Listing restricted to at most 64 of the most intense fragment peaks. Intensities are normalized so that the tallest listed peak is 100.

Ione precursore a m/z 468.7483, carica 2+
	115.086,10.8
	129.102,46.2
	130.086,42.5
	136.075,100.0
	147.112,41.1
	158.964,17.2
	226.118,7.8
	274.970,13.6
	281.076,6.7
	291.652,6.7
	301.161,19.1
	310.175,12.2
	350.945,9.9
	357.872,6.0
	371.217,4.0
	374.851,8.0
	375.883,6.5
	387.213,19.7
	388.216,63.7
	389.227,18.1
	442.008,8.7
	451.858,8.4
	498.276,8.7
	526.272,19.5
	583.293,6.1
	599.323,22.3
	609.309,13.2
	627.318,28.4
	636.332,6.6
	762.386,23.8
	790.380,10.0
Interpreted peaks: 129.102: y1-H2O+, 130.086: y1-NH3+, 136.075: imm Y, 147.112: y1+, 226.118: internal PQ, 301.161: b3+, 310.175: y2+, 498.276: a5+, 526.272: b5+, 599.323: a6+, 609.309: b6-H2O+, 627.318: b6+, 636.332: y5+, 762.386: a7+, 790.380: b7+
Ranking:
1. GSRPQTYK (good)
Modified residues: none | Elemental formula: C40H65N13O13 | Calculated monoisotopic mass: 935.4825 Da | Precursor mass error: -0.5 ppm | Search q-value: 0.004 | Precursor neutral mass: 935.482 Da | Order not shown by the fragments: G1-R3, P4-Q5

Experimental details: Sample: Rattus norvegicus. Sample details: method: nanoLC-MS/MS, data-dependent acquisition, label-free. The proteins were cleaved with trypsin.